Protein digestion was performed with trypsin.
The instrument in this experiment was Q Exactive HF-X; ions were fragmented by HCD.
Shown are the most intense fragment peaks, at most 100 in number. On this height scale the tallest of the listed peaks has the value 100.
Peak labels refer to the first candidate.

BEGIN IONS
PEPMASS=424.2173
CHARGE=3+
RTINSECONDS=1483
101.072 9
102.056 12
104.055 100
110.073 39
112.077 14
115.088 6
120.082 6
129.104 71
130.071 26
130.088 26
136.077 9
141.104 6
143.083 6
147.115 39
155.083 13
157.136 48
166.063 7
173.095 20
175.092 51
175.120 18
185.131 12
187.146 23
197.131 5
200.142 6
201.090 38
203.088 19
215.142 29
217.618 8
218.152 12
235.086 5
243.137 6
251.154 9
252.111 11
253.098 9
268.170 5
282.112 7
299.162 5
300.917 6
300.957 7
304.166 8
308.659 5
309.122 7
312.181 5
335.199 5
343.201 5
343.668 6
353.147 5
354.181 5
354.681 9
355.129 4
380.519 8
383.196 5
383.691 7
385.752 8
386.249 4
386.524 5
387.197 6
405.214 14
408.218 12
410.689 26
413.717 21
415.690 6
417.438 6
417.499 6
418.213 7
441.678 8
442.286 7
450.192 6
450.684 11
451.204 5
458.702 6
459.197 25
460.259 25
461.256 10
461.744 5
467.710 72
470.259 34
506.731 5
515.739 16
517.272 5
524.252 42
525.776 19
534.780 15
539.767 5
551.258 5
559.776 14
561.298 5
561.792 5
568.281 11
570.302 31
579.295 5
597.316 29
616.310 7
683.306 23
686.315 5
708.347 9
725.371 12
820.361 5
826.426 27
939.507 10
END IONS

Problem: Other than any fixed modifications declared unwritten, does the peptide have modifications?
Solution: No.

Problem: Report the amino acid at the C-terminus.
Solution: K (lysine).

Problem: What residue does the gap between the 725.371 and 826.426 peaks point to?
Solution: The gap amounts to 101.055; the matching residue is threonine (T) at residue mass 101.048.

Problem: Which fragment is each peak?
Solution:
- 101.072: imm(Q)
- 102.056: imm(E)
- 104.055: imm(M)
- 110.073: imm(H)
- 129.104: y1-18
- 130.088: y1-17
- 147.115: y1
- 175.092: a2
- 200.142: y2-18
- 203.088: b2
- 218.152: y2
- 299.162: y5^2
- 343.201: int. LTQ
- 354.681: y6-17^2
- 413.717: y7^2
- 418.213: parent-18^3
- 460.259: y4
- 461.256: y8-18^2
- 461.744: y8-17^2
- 470.259: y8^2
- 525.776: y9-18^2
- 534.780: y9^2
- 561.298: y10-18^2
- 561.792: y10-17^2
- 570.302: y10^2
- 597.316: y5
- 708.347: y6-17
- 725.371: y6
- 826.426: y7
- 939.507: y8

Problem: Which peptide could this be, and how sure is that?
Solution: MAELTQHNQAK [99%]

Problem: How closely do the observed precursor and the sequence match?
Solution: Against the calculated m/z of 424.2118, the error is +13.0 ppm.

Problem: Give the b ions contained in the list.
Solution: b2.